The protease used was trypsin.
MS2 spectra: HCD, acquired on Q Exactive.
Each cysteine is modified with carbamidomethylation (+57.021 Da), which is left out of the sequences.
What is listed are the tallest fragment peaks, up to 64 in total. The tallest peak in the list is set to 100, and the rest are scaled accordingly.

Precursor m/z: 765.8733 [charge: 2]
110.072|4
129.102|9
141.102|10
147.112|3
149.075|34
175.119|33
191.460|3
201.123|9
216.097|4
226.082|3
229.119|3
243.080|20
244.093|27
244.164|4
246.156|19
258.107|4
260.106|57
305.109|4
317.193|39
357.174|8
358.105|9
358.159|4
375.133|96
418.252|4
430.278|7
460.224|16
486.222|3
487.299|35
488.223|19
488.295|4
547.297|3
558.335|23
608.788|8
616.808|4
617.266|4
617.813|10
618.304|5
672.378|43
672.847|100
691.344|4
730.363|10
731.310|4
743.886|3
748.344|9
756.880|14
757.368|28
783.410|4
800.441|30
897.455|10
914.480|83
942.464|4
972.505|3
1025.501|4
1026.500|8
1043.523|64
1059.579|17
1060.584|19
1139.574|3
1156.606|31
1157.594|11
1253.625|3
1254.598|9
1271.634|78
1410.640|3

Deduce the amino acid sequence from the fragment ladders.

The precursor m/z of 765.8733 at charge 2+ translates to a neutral mass of 1529.732 Da.

y ladder, starting at 19.018 for water plus a proton, read from the C-terminus:
y1 175.119: +156.101 = R
y2 246.156: +71.037 = A
y3 317.193: +71.037 = A
y4 430.278: +113.085 = L/I
y5 487.299: +57.021 = G
y6 558.335: +71.036 = A
y7 672.378: +114.043 = N
y8 800.441: +128.063 = Q
y9 914.480: +114.039 = N
y10 1043.523: +129.043 = E
y11 1156.606: +113.083 = L/I
y12 1271.634: +115.028 = D
Beyond the last y ion, up to the whole peptide (MH+): 259.11 = a gap that could be C(+57.02) + V, or M + Q

b series, N-terminal end first, starting from the mass of a proton (1.007):
b2 260.106: +259.099 = a gap that could be C(+57.02) + V, or M + Q
b3 375.133: +115.027 = D
b4 488.223: +113.090 = L/I
b5 617.266: +129.043 = E
b6 731.310: +114.044 = N

So far the sequence reads (259.099 Da)DLENQNAGLAAR, with masses in place of the unread parts. I and L are not distinguished.

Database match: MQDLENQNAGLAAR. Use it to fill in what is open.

- MQ: calculated 259.099, observed 259.099
Peptide mass: 1529.726 Da (calculated).

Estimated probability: 0.99
Ions assigned:
- 175.12: y1
- 246.16: y2
- 317.19: y3
- 430.28: y4
- 487.30: y5
- 558.34: y6
- 672.38: y7
- 800.44: y8
- 914.48: y9
- 1043.52: y10
- 1156.61: y11
- 1271.63: y12
- 260.11: b2
- 375.13: b3
- 488.22: b4
- 617.27: b5
- 731.31: b6
- 783.41: y8-NH3
- 897.46: y9-NH3
- 1026.50: y10-NH3
- 1139.57: y11-NH3
- 1253.63: y12-H2O
- 1254.60: y12-NH3
- 691.34: y13-H2O++
- 243.08: b2-NH3
- 358.11: b3-NH3
- 460.22: a4
- 201.12: internal-DL-CO
- 216.10: internal-QD-CO
- 229.12: internal-DL
- 244.09: internal-QD
- 357.17: internal-QDL
- 358.16: internal-DLE
- 486.22: internal-QDLE